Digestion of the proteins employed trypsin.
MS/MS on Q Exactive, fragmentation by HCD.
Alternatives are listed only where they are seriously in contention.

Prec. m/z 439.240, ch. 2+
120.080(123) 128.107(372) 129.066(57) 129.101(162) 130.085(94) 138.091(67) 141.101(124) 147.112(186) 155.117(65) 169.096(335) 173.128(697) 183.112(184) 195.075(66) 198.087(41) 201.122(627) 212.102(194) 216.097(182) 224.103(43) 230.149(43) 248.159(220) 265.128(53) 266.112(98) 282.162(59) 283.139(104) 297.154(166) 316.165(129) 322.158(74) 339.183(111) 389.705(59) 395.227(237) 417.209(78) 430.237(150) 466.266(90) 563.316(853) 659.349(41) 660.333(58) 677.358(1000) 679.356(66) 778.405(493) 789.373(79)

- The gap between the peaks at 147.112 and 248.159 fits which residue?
  A residue mass of 101.048, that of threonine (T), matches the observed gap of 101.047.

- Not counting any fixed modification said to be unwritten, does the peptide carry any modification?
  Nope.

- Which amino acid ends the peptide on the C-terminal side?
  Lysine, i.e. K.

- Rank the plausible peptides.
  #1 VTNPAFTK, probability 99%

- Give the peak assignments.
  147.112: y1 +K
248.159: y2 +T
395.227: y3 +F
466.266: y4 +A
563.316: y5 +P
282.162: y5(2+)
677.358: y6 +N
339.183: y6(2+)
778.405: y7 +T
389.705: y7(2+)
201.122: b2 +VT
129.101: y1-H2O
130.085: y1-NH3
230.149: y2-H2O
659.349: y6-H2O
660.333: y6-NH3
183.112: b2-H2O
297.154: b3-H2O
173.128: a2
430.237: prec-H2O(2+)
141.101: internal-PA-CO
169.096: internal-PA
198.087: internal-TN-H2O
212.102: internal-NP
216.097: internal-TN
283.139: internal-NPA
316.165: internal-PAF
417.209: internal-PAFT
120.080: immonium F

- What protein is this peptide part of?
  SWI/SNF complex subunit SMARCC1 (SMARCC1, Q92922), residues 96 to 103.

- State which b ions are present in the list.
  b2.

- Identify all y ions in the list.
  y1, y2, y3, y4, y5, y6 and y7.